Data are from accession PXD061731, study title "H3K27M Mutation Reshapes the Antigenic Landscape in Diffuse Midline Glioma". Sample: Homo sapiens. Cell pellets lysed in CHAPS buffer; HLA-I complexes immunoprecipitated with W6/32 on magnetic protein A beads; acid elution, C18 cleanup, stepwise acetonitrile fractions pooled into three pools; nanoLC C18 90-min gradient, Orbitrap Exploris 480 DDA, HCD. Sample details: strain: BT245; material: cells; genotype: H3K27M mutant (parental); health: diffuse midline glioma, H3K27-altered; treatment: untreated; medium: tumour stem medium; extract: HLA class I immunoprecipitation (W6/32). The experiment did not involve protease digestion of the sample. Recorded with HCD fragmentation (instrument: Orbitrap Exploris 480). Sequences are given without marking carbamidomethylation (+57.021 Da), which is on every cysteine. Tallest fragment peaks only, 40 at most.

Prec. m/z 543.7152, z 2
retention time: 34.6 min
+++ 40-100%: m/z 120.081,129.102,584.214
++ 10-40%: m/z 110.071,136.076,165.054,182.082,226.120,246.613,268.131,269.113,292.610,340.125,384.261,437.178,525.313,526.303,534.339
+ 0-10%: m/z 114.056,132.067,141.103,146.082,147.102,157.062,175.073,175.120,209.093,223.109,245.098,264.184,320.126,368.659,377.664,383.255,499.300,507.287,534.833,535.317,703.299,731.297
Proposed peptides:
#1 HSDPM[Oxidation]FSSY, 0.99
Modified residues: oxidation on M5 | Molecular formula: C47H63N11O17S | Intensity explained: 43% | Bond coverage: 5 of 8 | Source protein: Histone-lysine N-methyltransferase NSD3 (NSD3, Q9BZ95) | Protein positions: 877-885 | Taxon: Homo sapiens | Measured neutral mass: 1085.416 Da | Stretches of unproven order: H1-D3, F6-S7
Explained peaks:
182.082 → y1
269.113 → y2
340.125 → b3
437.178 → b4
584.214 → b5
292.610 → b5(2+)
157.062 → internal SS-18
175.073 → internal SS
245.098 → internal PM[Oxidation]
110.071 → imm(H)
120.081 → imm(F)
136.076 → imm(Y)